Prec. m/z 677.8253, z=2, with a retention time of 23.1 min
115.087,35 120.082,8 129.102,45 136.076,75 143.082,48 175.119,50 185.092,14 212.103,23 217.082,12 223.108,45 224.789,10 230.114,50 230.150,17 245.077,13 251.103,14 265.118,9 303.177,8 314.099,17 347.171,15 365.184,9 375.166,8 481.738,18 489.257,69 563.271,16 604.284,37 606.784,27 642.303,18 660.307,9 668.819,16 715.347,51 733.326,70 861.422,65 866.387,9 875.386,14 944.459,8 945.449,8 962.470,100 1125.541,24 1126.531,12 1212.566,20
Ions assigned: 175.119 (y1); 303.177 (y2); 489.257 (y3); 604.284 (y4); 733.326 (y5); 861.422 (y6); 962.470 (y7); 481.738 (y7++); 1125.541 (y8); 563.271 (y8++); 1212.566 (y9); 606.784 (y9++); 642.303 (y10++); 143.082 (b2); 230.114 (b3); 866.387 (b8); 944.459 (y7-H2O); 945.449 (y7-NH3); 212.103 (b3-H2O); 375.166 (b4-H2O); 115.087 (a2); 668.819 (precursor-H2O++); 217.082 (ED-CO internal); 223.108 (SY-CO internal); 230.150 (TK internal); 245.077 (ED internal); 251.103 (SY internal); 265.118 (YT internal); 136.076 (imm Y)
Peptide candidates:
- AASYTKEDWQR 99%
PTMs: none
Formula: C59H87N17O20
Calculated mass: 1353.6313 Da
Precursor mass error: +3.5 ppm
Share of listed intensity explained: 82%
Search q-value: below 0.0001
Source protein: MerR family transcriptional regulator (OGH68_20370, A0ABY6ICW9)
Measured neutral mass: 1353.636 Da
Order not shown by the fragments: none

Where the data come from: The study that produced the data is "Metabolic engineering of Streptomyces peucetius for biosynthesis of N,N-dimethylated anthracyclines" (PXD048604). The sample was taken from Streptomyces peucetius subsp. caesius. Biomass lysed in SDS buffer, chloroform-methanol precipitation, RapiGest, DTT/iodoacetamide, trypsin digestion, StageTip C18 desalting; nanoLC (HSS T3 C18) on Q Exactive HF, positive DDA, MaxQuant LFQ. The proteins underwent trypsin digestion. Acquired on Q Exactive HF with HCD.